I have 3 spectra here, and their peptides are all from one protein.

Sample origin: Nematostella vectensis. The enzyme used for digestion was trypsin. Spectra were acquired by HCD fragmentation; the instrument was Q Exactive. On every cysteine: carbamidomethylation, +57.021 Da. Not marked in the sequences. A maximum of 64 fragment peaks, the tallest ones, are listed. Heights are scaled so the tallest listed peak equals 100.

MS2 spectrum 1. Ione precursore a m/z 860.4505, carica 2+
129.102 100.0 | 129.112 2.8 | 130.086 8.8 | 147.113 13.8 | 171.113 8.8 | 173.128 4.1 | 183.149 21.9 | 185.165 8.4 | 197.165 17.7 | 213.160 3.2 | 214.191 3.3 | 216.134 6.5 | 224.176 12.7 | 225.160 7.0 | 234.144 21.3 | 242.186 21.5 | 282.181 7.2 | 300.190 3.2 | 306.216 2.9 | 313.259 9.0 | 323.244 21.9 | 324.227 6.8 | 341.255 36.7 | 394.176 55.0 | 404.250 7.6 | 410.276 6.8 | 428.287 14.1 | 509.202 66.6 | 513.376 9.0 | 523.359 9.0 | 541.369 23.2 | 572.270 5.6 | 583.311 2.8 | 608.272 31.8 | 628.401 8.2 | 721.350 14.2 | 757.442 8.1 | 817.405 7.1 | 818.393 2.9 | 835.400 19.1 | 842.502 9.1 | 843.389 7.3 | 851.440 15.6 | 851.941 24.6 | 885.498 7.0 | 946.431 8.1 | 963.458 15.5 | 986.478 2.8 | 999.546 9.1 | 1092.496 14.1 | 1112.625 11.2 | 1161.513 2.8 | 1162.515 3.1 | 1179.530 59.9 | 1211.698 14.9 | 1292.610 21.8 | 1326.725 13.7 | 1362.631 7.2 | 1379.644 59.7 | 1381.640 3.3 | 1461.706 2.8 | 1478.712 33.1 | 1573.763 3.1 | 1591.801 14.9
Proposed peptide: KLVSLSEQNLVDCSK [99%]
Annotation: 129.102 = y1-H2O, 130.086 = y1-NH3, 147.113 = y1, 185.165 = int LV-CO, 213.160 = int LV, 214.191 = a2, 216.134 = y2-H2O, 224.176 = b2-H2O, 225.160 = b2-NH3, 234.144 = y2, 242.186 = b2, 282.181 = int LVS-H2O, 300.190 = int LVS, 313.259 = a3, 323.244 = b3-H2O, 324.227 = b3-NH3, 341.255 = b3, 394.176 = y3, 410.276 = b4-H2O, 428.287 = b4, 509.202 = y4, 513.376 = a5, 523.359 = b5-H2O, 541.369 = b5, 608.272 = y5, 628.401 = b6, 721.350 = y6, 757.442 = b7, 835.400 = y7, 851.440 = parent-H2O^2, 851.941 = parent-NH3^2, 885.498 = b8, 946.431 = y8-NH3, 963.458 = y8, 999.546 = b9, 1092.496 = y9, 1112.625 = b10, 1161.513 = y10-H2O, 1162.515 = y10-H2O isotope, 1179.530 = y10, 1211.698 = b11, 1292.610 = y11, 1326.725 = b12, 1362.631 = y12-NH3, 1379.644 = y12, 1478.712 = y13, 1591.801 = y14

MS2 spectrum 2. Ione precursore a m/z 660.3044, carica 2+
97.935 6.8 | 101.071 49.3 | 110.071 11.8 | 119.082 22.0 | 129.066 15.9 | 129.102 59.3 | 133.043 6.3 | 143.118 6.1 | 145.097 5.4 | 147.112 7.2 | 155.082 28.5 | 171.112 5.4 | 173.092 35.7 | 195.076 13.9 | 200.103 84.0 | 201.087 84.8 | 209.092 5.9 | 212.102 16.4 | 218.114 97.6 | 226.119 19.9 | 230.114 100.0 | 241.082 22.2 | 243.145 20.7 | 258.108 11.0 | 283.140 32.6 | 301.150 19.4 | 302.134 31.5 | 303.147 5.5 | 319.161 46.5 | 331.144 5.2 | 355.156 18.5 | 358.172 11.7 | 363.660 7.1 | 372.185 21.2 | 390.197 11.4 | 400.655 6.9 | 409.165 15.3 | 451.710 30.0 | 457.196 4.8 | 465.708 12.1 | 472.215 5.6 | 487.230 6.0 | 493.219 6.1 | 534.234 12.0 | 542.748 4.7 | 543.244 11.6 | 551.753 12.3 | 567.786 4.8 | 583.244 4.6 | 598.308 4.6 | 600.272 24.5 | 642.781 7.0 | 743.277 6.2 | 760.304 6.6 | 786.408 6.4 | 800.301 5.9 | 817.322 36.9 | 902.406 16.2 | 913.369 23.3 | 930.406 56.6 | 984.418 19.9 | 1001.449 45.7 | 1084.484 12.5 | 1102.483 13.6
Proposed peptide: NKDNQCGIATQA [99%]
Annotation: 101.071 = imm(Q), 133.043 = imm(C(cam)), 143.118 = int GI-CO, 145.097 = int AT-CO, 155.082 = int AT-H2O, 171.112 = int GI, 173.092 = int AT, 200.103 = y2-H2O, 201.087 = y2-NH3, 212.102 = int TQ-H2O, 218.114 = y2, 226.119 = b2-NH3, 230.114 = int TQ, 243.145 = b2, 301.150 = y3-H2O, 302.134 = y3-NH3, 319.161 = y3, 331.144 = int CGI, 358.172 = b3, 372.185 = y4-H2O, 390.197 = y4, 400.655 = b7-NH3^2, 409.165 = b7^2, 457.196 = b8-NH3^2, 465.708 = b8^2, 472.215 = b4, 542.748 = b10-H2O^2, 543.244 = b10-NH3^2, 551.753 = b10^2, 583.244 = b5-NH3, 600.272 = b5, 743.277 = b6-NH3, 760.304 = b6, 800.301 = b7-NH3, 817.322 = b7, 913.369 = b8-NH3, 930.406 = b8, 984.418 = b9-NH3, 1001.449 = b9, 1084.484 = b10-H2O, 1102.483 = b10

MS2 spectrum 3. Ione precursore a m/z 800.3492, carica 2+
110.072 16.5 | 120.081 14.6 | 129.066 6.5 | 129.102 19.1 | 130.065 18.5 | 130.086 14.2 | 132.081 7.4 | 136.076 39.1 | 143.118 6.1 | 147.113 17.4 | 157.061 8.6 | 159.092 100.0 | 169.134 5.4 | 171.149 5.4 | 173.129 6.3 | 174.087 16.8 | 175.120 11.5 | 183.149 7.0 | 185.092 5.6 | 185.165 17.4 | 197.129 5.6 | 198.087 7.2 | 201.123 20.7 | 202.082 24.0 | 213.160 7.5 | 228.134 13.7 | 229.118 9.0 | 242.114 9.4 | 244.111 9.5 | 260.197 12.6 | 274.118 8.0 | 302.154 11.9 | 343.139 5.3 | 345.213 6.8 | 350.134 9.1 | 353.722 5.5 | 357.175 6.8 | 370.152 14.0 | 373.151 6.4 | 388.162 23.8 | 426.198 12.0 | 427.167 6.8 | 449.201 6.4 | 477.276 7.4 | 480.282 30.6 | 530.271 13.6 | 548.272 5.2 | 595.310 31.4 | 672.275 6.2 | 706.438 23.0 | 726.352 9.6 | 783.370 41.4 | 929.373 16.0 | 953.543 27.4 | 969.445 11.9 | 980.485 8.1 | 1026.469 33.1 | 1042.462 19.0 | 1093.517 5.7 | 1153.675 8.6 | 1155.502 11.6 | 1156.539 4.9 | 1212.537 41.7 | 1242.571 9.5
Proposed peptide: NSWGEGWGMN(deam)GYIK [99%]
Annotation: 129.102 = y1-H2O, 130.086 = y1-NH3, 136.076 = imm(Y), 147.113 = y1, 159.092 = imm(W), 174.087 = a2, 202.082 = b2, 260.197 = y2, 274.118 = int SW, 370.152 = b3-H2O, 373.151 = int WGE, 388.162 = b3, 449.201 = int N(deam)GYI, 480.282 = y4, 595.310 = y5, 726.352 = y6, 783.370 = y7, 969.445 = y8, 1026.469 = y9, 1212.537 = y11

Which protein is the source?
Cathepsin L (NEMVEDRAFT_v1g180651, A7RPY5).

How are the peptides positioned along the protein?
KLVSLSEQNLVDCSK (152-166), NSWGEGWGMNGYIK (292-305), NKDNQCGIATQA (309-320).

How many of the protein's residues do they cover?
Of 325 residues, they cover 41 (13%).